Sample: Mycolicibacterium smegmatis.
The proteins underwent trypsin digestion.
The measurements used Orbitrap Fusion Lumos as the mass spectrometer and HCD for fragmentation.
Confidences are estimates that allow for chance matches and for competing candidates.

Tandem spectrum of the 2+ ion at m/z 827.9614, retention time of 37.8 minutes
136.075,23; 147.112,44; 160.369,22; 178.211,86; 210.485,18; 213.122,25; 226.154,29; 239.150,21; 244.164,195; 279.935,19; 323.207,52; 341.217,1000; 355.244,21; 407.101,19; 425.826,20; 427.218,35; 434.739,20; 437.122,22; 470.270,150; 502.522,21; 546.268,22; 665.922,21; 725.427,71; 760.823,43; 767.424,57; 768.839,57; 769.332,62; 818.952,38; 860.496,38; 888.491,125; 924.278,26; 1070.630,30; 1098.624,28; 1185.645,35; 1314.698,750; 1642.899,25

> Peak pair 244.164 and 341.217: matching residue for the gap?
Observed difference: 97.053. Matching residue: proline (P). Residue mass: 97.053.

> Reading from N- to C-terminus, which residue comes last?
K = lysine.

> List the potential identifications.
VRVDGVVYPLTDPPK
Est. probability: 99%
Runners-up: n/a

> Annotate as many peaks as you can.
ion	m/z
y1	147.11
y2	244.16
y3	341.22
y7	767.42
y11	1185.65
b3	355.24
b4	470.27
b7	725.43
b8	888.49
b10	1098.62
b12	1314.70
y2-H2O	226.15
y3-H2O	323.21
b2-NH3	239.15
a8	860.50
a10	1070.63
precursor-H2O²⁺	818.95
PLTD internal	427.22
Imm-Y	136.08

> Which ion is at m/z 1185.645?
The ion observed at m/z 1185.645 is y11. It represents the last 11 residues (GVVYPLTDPPK), charge 1+.

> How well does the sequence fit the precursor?
The error is -0.5 ppm, given a calculated m/z of 827.9618.

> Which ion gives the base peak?
The annotation at m/z 341.217 is y3, which stands for the last 3 residues (PPK), charge 1+.

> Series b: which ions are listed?
b3, b4, b7, b8, b10 and b12.